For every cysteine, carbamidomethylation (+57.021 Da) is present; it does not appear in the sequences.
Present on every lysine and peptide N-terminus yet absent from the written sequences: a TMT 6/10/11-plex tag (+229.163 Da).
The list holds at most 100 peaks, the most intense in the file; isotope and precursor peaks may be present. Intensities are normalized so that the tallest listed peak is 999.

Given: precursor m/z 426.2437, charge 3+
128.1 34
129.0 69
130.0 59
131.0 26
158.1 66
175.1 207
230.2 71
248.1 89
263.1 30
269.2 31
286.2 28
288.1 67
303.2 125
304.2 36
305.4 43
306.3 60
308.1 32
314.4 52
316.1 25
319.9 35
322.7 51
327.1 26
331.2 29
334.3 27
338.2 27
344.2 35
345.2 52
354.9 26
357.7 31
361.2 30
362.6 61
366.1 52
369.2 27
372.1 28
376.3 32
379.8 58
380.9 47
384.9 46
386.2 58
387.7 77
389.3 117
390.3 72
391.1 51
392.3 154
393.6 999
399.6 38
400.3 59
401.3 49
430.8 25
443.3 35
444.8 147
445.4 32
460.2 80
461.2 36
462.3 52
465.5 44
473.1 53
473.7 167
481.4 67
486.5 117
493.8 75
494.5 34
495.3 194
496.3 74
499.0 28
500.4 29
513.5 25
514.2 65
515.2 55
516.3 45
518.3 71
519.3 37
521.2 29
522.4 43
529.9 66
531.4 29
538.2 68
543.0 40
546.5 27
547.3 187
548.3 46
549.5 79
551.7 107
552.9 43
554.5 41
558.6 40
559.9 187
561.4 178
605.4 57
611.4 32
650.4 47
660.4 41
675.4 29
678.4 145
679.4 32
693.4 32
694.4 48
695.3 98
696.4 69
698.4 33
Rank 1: RGQTSETLR (99%)
Chemical formula: C49[13C]4H94N17[15N]O18
Error: -0.4 ppm
Matched intensity: 18%
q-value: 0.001
Source protein: WW domain-containing protein (PECAL_6P18170, A0A8J2X4E7)
Organism: Pelagomonas calceolata
Measured neutral mass: 1275.709 Da
Marked peaks: 175.1 y1+, 303.2 y5++, 386.2 b1+, 389.3 y3+, 443.3 b2+, 444.8 b6++, 486.5 b7-H2O++, 495.3 b7++, 518.3 y4+, 551.7 b8++, 605.4 y5+

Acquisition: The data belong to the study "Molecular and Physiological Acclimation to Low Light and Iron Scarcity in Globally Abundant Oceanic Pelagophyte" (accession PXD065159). This one is from Pelagomonas calceolata. Conditions of this sample: strain: CCMP1756; material: cells; medium: Aquil synthetic seawater; mixed conditions: iron replete, deplete and resupply at high and low light, day and night, plus pooled reference; fraction: 10. Digestion was done with trypsin. Measured on LTQ Orbitrap Velos (CID). The fragment scans are low resolution (about ±0.5 m/z).